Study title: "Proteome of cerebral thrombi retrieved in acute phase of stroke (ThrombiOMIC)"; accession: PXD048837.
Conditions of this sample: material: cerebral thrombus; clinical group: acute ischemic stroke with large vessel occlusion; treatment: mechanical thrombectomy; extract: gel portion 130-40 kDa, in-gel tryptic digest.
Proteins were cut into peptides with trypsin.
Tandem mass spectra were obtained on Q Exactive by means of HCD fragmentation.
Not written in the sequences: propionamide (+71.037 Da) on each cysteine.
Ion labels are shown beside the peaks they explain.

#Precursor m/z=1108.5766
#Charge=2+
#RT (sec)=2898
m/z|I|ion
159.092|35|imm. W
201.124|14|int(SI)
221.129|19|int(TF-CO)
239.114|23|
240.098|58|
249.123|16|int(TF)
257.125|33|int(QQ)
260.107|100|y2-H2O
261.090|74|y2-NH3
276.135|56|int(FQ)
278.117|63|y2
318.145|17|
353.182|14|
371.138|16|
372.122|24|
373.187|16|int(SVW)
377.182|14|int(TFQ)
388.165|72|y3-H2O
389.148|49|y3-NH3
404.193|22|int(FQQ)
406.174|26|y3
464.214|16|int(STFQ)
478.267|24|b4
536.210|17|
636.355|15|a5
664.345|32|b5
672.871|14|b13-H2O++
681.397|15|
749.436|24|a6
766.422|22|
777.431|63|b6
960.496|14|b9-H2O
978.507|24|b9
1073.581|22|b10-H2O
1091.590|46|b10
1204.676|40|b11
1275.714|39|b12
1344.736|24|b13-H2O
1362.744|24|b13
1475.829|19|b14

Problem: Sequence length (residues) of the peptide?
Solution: It contains 20 residues.

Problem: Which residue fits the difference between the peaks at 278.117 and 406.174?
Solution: Observed 128.057, residue mass 128.059, matched to glutamine (Q).

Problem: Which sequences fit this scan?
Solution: KYSVWIGGSILASLSTFQQM (0.99)

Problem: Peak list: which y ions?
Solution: y2 and y3.

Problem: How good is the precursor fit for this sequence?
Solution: The computed m/z is 1108.5746; the error is therefore +1.8 ppm.

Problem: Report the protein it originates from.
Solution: Actin, cytoplasmic 2 (ACTG1, P63261), residues 336 to 355; it is shared, with other genes numbering 6.